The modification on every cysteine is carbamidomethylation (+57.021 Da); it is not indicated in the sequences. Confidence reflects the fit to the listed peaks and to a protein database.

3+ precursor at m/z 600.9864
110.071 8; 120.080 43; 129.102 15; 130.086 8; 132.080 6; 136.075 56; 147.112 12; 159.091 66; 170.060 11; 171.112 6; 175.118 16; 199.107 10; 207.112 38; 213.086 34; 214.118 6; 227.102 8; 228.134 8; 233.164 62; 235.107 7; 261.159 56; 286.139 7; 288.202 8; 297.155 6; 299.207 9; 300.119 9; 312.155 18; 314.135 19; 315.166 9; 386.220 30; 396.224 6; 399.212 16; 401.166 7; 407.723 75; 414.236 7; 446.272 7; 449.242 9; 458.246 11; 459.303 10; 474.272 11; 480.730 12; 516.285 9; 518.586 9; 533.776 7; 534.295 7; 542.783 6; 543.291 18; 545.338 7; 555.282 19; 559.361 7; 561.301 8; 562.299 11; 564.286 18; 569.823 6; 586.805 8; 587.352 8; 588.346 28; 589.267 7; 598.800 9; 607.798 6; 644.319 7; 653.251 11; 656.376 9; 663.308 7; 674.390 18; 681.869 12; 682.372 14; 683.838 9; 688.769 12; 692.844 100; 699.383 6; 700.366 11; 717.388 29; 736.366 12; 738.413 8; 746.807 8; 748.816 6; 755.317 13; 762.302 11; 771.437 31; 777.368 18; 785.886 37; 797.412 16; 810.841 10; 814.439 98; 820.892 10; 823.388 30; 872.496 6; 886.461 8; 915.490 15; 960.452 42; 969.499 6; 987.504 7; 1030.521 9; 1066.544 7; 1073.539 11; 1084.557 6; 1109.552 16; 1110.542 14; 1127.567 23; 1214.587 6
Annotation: {"175.118": "y1 +R", "288.202": "y2 +I", "459.303": "y3 +K[Carbamyl]", "588.346": "y4 +E", "717.388": "y5 +E", "814.439": "y6 +P", "407.723": "y6++", "915.490": "y7 +T", "458.246": "y7++", "1030.521": "y8 +D", "1127.567": "y9 +P", "564.286": "y9++", "1214.587": "y10 +S", "607.798": "y10++", "692.844": "y12++ +GL", "261.159": "b2 +IF", "474.272": "b5 +VGG", "587.352": "b6 +L", "674.390": "b7 +S", "771.437": "b8 +P", "886.461": "b9 +D", "987.504": "b10 +T", "1084.557": "b11 +P", "699.383": "y5-H2O", "700.366": "y5-NH3", "797.412": "y6-NH3", "399.212": "y6-NH3++", "449.242": "y7-H2O++", "1109.552": "y9-H2O", "1110.542": "y9-NH3", "555.282": "y9-H2O++", "598.800": "y10-H2O++", "683.838": "y12-H2O++", "656.376": "b7-H2O", "969.499": "b10-H2O", "1066.544": "b11-H2O", "233.164": "a2", "446.272": "a5", "559.361": "a6", "171.112": "internal GL", "199.107": "internal TP", "213.086": "internal PD", "214.118": "internal VGG", "227.102": "internal PE", "228.134": "internal GGL", "300.119": "internal SPD", "314.135": "internal PDT", "315.166": "internal GGLS", "396.224": "internal EK[Carbamyl]I-H2O", "401.166": "internal SPDT", "414.236": "internal EK[Carbamyl]I", "120.080": "immonium F"}
Possible peptides:
1) IFVGGLSPDTPEEK[Carbamyl]IR (prob. 90%)
Monoisotopic mass: 1799.9418 Da; Cleavages seen: 13 of 15; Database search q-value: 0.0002; Protein: Heterogeneous nuclear ribonucleoprotein D0 (HNRNPD, Q14103); Observed mass: 1799.937 Da; Residues the ladder does not order: I1-F2, V3-G4

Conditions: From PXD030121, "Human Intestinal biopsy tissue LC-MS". The biological source of the sample is Homo sapiens. Recorded for this sample: material: colon biopsy tissue; clinical group: severe ulcerative colitis; treatment: none (no infliximab history). Protein cleavage by trypsin. Spectra were acquired by HCD fragmentation; the instrument was Orbitrap Exploris 480.